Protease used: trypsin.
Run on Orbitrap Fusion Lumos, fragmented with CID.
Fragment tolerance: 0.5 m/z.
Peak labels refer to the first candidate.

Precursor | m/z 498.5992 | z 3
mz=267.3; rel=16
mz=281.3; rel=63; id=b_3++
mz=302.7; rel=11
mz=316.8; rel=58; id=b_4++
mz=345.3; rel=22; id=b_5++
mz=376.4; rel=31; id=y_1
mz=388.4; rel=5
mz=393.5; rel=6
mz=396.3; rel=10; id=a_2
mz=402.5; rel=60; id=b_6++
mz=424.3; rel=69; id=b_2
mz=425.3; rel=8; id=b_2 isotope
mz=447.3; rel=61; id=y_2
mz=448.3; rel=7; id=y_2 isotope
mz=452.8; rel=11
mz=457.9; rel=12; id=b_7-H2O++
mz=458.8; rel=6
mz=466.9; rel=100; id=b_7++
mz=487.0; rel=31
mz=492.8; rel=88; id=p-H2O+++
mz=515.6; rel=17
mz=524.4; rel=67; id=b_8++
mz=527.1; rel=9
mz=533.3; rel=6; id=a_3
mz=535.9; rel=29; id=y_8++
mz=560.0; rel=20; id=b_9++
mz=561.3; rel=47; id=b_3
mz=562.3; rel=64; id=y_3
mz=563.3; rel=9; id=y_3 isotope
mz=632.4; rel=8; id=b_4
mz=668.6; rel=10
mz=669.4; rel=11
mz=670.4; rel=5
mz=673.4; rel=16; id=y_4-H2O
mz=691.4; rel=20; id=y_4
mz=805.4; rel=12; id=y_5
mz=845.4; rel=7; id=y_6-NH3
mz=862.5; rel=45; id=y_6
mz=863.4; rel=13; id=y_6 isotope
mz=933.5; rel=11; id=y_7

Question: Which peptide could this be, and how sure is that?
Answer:
  (+229.16)-GHHAGNEDAK(+229.16): 99%

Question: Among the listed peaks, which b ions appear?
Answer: b2, b3, b4, b5, b6, b7, b8 and b9.

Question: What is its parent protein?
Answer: Pyrroline-5-carboxylate reductase 3 (Pycr3, Q5PQJ6), residues 141 to 150.